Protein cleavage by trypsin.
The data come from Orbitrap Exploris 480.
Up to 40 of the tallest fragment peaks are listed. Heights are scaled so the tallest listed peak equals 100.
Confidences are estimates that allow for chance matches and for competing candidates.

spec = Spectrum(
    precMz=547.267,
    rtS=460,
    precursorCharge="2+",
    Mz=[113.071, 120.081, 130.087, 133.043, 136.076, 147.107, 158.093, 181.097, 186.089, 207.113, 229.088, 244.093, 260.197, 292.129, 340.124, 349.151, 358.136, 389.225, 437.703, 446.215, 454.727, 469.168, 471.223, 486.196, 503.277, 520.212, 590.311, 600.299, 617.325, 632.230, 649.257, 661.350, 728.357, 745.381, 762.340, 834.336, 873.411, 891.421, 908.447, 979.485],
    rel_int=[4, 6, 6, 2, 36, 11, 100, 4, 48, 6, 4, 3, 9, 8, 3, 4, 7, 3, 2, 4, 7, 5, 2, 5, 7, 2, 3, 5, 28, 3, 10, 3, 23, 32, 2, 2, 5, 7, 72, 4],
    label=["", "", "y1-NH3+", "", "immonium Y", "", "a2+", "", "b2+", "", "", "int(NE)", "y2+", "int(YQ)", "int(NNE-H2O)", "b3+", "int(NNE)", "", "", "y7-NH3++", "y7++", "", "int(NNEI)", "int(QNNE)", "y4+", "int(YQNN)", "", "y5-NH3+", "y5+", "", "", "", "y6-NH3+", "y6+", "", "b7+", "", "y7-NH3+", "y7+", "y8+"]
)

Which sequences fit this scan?
[+57.0215]-GAYQNNEIK
Match probability: 85%
Alternative assignments: none in contention

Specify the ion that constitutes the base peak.
m/z 158.093, ion a2+, the first 2 residues (GA), charge 1+, minus CO.

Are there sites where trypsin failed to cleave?
None were missed.